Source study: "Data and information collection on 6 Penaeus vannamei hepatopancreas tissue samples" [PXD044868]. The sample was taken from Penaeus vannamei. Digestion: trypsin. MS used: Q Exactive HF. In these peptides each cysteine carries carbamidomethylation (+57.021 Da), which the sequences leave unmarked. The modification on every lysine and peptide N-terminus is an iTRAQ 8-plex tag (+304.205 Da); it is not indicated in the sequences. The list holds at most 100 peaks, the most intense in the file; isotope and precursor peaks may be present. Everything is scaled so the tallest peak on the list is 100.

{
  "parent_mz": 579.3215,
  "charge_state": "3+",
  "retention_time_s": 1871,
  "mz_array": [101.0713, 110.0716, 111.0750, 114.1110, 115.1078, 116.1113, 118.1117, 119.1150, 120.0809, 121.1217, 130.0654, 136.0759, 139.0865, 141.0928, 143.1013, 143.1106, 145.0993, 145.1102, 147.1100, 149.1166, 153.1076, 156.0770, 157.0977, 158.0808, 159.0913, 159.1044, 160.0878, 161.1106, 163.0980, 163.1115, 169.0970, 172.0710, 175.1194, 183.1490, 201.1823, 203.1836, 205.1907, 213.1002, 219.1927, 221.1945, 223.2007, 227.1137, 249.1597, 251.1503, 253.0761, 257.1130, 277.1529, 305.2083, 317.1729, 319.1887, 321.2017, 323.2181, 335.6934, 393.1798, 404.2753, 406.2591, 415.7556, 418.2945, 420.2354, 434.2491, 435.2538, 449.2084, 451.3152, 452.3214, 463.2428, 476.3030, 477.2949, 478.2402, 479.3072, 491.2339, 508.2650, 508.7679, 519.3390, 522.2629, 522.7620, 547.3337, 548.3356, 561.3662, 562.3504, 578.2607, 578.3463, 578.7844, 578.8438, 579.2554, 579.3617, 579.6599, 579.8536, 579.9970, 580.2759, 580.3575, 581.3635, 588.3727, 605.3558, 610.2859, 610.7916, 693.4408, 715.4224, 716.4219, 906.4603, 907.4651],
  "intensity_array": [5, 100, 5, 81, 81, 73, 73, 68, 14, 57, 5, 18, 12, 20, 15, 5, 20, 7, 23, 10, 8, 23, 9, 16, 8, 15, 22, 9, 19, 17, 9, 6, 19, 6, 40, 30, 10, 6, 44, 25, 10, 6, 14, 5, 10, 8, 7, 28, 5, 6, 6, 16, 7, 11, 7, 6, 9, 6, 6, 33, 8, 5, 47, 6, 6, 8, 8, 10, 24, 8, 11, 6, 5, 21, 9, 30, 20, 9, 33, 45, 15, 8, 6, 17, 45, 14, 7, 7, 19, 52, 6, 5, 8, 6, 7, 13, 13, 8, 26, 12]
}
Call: TAAGWDHIEK
Reliability: almost certain
Modifications: only the fixed ones
Calculated mass: 1734.9514 Da
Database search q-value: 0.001
Observed mass: 1734.943 Da
Residues whose order the peaks leave open: A3-G4, W5-D6, I8-E9
Marked peaks: imm. H = 110.0716; reporter = 114.1110; reporter = 115.1078; reporter = 118.1117; reporter = 116.1113; reporter = 119.1150; reporter = 121.1217; y1 = 451.3152; y2-H2O = 562.3504; b6 = 906.4603; b7++ = 522.2629; y3 = 693.4408; b6 isotope = 907.4651; b7++ isotope = 522.7620; y4++ = 415.7556; b2 = 477.2949; imm. W = 159.0913; b4 = 605.3558; b1 = 406.2591; y1 isotope = 452.3214; imm. H isotope = 111.0750